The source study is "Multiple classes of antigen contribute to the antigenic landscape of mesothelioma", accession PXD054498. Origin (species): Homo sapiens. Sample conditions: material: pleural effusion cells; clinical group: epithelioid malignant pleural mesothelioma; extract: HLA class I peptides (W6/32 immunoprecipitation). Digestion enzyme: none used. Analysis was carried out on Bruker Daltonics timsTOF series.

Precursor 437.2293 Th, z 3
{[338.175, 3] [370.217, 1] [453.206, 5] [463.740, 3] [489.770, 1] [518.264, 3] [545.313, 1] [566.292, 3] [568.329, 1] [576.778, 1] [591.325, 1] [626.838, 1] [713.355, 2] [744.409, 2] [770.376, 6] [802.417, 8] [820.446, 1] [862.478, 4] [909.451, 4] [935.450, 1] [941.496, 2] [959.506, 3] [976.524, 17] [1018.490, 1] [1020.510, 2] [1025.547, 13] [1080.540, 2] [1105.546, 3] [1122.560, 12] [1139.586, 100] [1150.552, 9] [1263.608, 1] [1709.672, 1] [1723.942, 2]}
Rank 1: GLNVRGFLDRY [0.90]
Molecular formula: C59H92N18O16 | Calculated mass: 1308.6939 Da | Precursor error: -21.2 ppm | Matched intensity: 68% | Protein match: LIM domain kinase 1 (LIMK1, P53667) | Position in protein: 560-570 | Order not fixed by the main ion series: D9-Y11
Assignments:
ion	m/z
internal NVR	370.217
y3	453.206
y7^2	463.740
y4	566.292
y10^2	626.838
y5	713.355
b7	744.409
y6	770.376
y7-NH3	909.451
y8	1025.547
y9-NH3	1122.560
y9	1139.586